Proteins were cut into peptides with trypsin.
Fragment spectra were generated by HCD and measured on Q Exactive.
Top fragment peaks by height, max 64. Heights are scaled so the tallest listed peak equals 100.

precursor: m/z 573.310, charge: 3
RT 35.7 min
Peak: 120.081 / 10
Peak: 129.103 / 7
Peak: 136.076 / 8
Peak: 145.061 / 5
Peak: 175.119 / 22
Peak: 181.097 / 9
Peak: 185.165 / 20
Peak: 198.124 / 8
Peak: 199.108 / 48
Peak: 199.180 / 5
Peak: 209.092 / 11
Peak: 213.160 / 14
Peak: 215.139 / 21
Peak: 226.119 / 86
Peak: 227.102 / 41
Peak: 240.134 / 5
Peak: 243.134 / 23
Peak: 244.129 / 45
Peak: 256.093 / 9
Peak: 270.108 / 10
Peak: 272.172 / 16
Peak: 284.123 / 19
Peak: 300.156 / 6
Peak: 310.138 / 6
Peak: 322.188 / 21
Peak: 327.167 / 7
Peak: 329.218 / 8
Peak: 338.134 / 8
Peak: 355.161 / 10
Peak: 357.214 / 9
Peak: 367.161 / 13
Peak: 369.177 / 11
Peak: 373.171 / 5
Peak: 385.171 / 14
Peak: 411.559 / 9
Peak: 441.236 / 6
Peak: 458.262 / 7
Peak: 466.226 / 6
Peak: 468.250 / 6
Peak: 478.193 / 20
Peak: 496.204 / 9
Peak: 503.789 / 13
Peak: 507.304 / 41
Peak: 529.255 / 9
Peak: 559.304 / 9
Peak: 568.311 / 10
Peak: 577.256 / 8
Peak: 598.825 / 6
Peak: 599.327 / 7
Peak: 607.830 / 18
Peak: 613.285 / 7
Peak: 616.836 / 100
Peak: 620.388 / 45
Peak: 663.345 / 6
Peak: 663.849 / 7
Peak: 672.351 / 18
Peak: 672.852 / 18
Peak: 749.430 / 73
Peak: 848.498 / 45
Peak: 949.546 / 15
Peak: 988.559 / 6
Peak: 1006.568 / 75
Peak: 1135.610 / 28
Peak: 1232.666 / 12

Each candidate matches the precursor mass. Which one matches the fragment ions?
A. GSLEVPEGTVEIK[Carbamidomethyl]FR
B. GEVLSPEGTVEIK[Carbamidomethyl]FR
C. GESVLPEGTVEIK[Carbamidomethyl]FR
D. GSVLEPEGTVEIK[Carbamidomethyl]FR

D, that is, GSVLEPEGTVEIK[Carbamidomethyl]FR. Per candidate, the matched b and y ions number 14 for A, 13 for B, 14 for C and 16 for D.

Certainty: fairly confident, 90%
Fragment annotation: imm(F) (120.081) | b2 (145.061) | y1 (175.119) | VL-CO internal (185.165) | EP-CO internal (199.108) | EP-H2O internal (209.092) | VL internal (213.160) | LE-CO internal (215.139) | b3-H2O (226.119) | EP internal (227.102) | LE internal (243.134) | b3 (244.129) | PEG internal (284.123) | y2 (322.188) | a4 (329.218) | b4 (357.214) | PEGT internal (385.171) | b5-H2O (468.250) | y8 2+ (503.789) | y3 (507.304) | y9-H2O 2+ (559.304) | y9 2+ (568.311) | y10-H2O 2+ (607.830) | PEGTVE internal (613.285) | y10 2+ (616.836) | y4 (620.388) | y11-H2O 2+ (672.351) | y11-H2O 2+ isotope (672.852) | y5 (749.430) | y6 (848.498) | y7 (949.546) | y8-H2O (988.559) | y8 (1006.568) | y9 (1135.610) | y10 (1232.666)